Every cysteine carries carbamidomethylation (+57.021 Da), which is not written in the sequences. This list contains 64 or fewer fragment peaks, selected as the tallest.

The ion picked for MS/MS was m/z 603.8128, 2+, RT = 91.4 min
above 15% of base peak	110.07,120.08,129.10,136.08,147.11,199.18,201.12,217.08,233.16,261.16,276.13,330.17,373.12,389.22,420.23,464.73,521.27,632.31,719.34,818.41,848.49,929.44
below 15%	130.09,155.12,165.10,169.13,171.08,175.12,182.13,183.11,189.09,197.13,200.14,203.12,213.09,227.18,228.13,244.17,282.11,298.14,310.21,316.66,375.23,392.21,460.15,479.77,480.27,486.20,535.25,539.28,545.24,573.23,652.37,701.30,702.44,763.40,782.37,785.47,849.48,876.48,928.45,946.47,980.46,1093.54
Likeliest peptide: LFQVSPDCLK - 99%
Formula: C54H87N13O16S
Calculated monoisotopic mass: 1205.6114 Da
Intensity explained: 63%
Backbone bonds with an ion: 8 of 9
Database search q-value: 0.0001
Neutral mass: 1205.611 Da
Order taken from the database: C8-L9
Fragment ions: y_1 +K (147.11); y_3 +CL (420.23); y_4 +D (535.25); y_5 +P (632.31); y_5++ (316.66); y_6 +S (719.34); y_7 +V (818.41); y_8 +Q (946.47); y_9 +F (1093.54); b_2 +LF (261.16); b_3 +Q (389.22); y_1-H2O (129.10); y_1-NH3 (130.09); y_8-H2O (928.45); y_8-NH3 (929.44); y_8-H2O++ (464.73); a_2 (233.16); QV-CO internal (200.14); PD internal (213.09); QV internal (228.13); FQ internal (276.13); PDC internal (373.12); SPDC internal (460.15); PDCL internal (486.20); F immonium (120.08)
Probably mixed in: TDLLLEPYNK (2+), giving b_2 (217.08); b_3 (330.17); y_4 (521.27); y_6 (763.40); y_7 (876.48)

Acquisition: The origin of the sample is Mus musculus. Protease: trypsin. Measured on Orbitrap Exploris 480 (HCD).